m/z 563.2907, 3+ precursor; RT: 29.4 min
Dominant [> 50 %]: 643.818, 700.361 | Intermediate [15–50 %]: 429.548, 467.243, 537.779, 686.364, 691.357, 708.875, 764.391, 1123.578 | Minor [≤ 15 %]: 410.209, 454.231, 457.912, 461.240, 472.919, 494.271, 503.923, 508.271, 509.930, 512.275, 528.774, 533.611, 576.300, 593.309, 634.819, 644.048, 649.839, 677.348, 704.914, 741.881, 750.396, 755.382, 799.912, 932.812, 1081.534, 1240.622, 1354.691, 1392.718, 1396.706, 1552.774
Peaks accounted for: 454.231: internal PDLQ | 512.275: b4 | 528.774: b9-H2O++ | 537.779: b9++ | 634.819: b11-H2O++ | 643.818: b11++ | 691.357: b12-H2O++ | 700.361: b12++ | 755.382: b13-H2O++ | 764.391: b13++ | 799.912: b14++
Match: ARHFGKEFTPDLQAA
Chance of being right: 90%
Mods: none; Elemental formula: C76H114N22O22; Theoretical neutral mass: 1686.8478 Da; Error: +1.5 ppm; Matched intensity: 51%; Observed mass: 1686.850 Da

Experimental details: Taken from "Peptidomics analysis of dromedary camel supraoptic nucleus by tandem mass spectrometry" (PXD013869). The biological material was derived from Camelus dromedarius. The sample: run type: fraction series; material: supraoptic nucleus; setting: summer; extract: aqueous 2,5-dihydroxybenzoic acid extract, C18 HPLC fraction. Digestion enzyme: none used. MS/MS acquired on impact HD.